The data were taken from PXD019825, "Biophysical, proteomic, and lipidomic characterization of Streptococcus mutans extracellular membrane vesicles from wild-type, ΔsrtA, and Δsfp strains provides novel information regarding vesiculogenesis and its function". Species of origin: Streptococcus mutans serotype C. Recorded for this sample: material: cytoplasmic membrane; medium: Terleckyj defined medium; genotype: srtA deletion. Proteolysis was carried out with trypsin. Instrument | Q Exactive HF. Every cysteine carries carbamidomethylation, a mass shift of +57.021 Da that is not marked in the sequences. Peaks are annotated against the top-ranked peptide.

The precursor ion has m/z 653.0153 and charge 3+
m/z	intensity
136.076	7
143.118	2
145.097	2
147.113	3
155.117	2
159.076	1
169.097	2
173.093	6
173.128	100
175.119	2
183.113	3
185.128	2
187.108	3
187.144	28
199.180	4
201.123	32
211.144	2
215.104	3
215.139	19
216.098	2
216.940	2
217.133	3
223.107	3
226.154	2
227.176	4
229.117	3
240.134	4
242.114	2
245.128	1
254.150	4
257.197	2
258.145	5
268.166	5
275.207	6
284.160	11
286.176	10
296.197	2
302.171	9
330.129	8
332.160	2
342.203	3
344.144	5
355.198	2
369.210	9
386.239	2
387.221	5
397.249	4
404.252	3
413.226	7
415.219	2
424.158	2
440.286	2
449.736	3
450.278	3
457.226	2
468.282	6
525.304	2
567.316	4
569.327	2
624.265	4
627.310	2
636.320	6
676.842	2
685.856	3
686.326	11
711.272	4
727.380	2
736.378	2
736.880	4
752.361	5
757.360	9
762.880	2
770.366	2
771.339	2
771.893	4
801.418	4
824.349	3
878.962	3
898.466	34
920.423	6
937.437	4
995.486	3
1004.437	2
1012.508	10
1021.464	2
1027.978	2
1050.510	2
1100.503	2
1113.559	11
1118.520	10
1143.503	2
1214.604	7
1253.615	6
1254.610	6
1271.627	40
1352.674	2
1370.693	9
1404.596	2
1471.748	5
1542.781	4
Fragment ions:
147.113  y1+ +K
275.207  y2+ +K
404.252  y3+ +E
567.316  y4+ +Y
284.160  y4++
801.418  y6+ +FS
898.466  y7+ +P
449.736  y7++
1012.508  y8+ +N
1113.559  y9+ +T
1214.604  y10+ +T
1271.627  y11+ +G
636.320  y11++
1370.693  y12+ +V
685.856  y12++
1471.748  y13+ +T
736.378  y13++
1542.781  y14+ +A
771.893  y14++
878.962  y16++ +TL
201.123  b2+ +TV
302.171  b3+ +T
257.197  y2-H2O+
386.239  y3-H2O+
387.221  y3-NH3+
995.486  y8-NH3+
1253.615  y11-H2O+
1254.610  y11-NH3+
627.310  y11-H2O++
1352.674  y12-H2O+
676.842  y12-H2O++
727.380  y13-H2O++
762.880  y14-H2O++
183.113  b2-H2O+
397.249  b4-H2O+
468.282  b5-H2O+
569.327  b6-H2O+
173.128  a2+
145.097  internal AT-CO
159.076  internal GT
173.093  internal AT
185.128  internal LA
187.144  internal TL-CO
215.139  internal TL
216.098  internal TN
217.133  internal PF-CO
240.134  internal EK-H2O
245.128  internal PF
258.145  internal EK
268.166  internal TLA-H2O
286.176  internal TLA
332.160  internal PFS
624.265  internal PFSYE
752.361  internal PFSYEK
136.076  Imm-Y
736.880  y13++ iso1
Proposed peptides:
* TVTLATVGTTNPFSYEKK (confidence 99%)
Theoretical neutral mass: 1956.0204 Da; Precursor error: +1.9 ppm; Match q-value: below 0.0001
Probably co-isolated: VDDLLLITADHGNDPTYAGTDHTR/4 at m/z 653.32, with y1+ 175.119, b2+ 215.104, b3+ 330.129, y3+ 413.226, y6+ 686.326, y7+ 757.360, y8+ 920.423, y9+ 1021.464, y10+ 1118.520